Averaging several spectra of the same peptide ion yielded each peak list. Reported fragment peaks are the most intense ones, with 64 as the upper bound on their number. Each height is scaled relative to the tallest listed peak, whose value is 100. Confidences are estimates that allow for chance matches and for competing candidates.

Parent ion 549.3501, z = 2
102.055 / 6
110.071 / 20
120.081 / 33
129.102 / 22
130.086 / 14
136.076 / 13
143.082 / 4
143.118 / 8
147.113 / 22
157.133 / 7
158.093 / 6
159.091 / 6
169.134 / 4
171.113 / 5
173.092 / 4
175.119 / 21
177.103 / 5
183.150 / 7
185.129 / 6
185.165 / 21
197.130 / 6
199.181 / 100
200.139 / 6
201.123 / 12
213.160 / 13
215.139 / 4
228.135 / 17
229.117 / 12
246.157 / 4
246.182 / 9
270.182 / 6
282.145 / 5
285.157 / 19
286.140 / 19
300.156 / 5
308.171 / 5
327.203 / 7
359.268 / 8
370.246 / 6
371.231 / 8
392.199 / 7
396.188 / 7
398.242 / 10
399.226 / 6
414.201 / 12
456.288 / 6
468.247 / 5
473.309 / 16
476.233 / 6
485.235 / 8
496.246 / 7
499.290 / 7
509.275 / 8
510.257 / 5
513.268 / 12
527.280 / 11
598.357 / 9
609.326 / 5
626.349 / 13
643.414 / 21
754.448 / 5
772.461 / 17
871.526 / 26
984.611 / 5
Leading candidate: [+14.0157]-VIVEGINLVK - 99%
Formula: C51H92N12O14
Monoisotopic mass: 1096.6856 Da
Backbone bonds with an ion: 8 of 9
Taxon: Escherichia coli
Residues whose order the peaks leave open: G5-I6
Explained peaks:
* 102.055 = immonium E
* 129.102 = y1-H2O
* 130.086 = y1-NH3
* 147.113 = y1
* 199.181 = a2
* 246.182 = y2
* 282.145 = internal EGI-H2O
* 285.157 = internal GIN
* 286.140 = internal VEG
* 300.156 = internal EGI
* 327.203 = internal NLV
* 359.268 = y3
* 398.242 = internal GINL
* 399.226 = internal IVEG
* 414.201 = internal EGIN
* 473.309 = y4
* 643.414 = y6
* 754.448 = y7-H2O
* 772.461 = y7
* 871.526 = y8
* 984.611 = y9

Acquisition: Sample from Escherichia coli. Dissociation method: HCD.